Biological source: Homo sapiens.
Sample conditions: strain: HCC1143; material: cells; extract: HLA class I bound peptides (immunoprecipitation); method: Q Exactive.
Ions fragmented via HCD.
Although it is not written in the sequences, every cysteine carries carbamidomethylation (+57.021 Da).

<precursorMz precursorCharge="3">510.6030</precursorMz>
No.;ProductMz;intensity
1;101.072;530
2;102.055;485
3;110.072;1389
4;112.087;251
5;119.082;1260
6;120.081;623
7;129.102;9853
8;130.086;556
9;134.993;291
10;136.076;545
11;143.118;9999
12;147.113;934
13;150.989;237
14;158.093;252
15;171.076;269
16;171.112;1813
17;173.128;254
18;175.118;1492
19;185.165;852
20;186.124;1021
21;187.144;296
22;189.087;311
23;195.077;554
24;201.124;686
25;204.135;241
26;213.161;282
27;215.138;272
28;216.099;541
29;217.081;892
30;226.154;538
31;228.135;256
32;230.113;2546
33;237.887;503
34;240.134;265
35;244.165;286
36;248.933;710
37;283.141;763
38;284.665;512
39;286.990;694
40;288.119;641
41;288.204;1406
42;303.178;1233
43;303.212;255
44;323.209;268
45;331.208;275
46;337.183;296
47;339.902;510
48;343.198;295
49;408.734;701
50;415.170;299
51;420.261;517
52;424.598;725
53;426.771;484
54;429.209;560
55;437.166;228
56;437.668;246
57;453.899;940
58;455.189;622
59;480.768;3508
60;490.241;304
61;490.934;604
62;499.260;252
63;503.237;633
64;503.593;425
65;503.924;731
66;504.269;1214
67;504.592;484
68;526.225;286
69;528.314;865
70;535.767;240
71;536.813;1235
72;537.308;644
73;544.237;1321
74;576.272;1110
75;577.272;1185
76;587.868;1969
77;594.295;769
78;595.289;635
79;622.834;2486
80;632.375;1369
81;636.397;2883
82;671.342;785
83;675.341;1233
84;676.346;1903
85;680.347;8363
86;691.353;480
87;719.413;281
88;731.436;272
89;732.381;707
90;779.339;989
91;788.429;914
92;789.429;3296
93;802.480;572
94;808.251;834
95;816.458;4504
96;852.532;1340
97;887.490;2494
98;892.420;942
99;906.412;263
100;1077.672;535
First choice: GIDGN(+0.98)GKAPSKSELR (confidence 99%)
Modifications: deamidation on N5 | Formula: C63H108N20O24 | Error: +1.7 ppm | Intensity explained: 37% | Protein: E3 ubiquitin-protein ligase UBR4 (UBR4, Q5T4S7) | Residues: 4079-4093 | Neutral mass: 1528.787 Da
Annotated peaks:
| m/z | ion |
|---|---|
| 102.055 | imm. E |
| 112.087 | imm. R-NH3 |
| 143.118 | a2 |
| 158.093 | y1-NH3 |
| 171.112 | b2 |
| 175.118 | y1 |
| 288.204 | y2 |
| 408.734 | y7 2+ |
| 453.899 | y13 3+ |
| 504.269 | y4 |
| 504.592 | prec-H2O 3+ |
| 536.813 | y10 2+ |
| 622.834 | y12 2+ |
| 632.375 | y5 |
| 671.342 | y13-H2O 2+ |
| 680.347 | y13 2+ |
| 719.413 | y6 |
| 816.458 | y7 |
| 887.490 | y8 |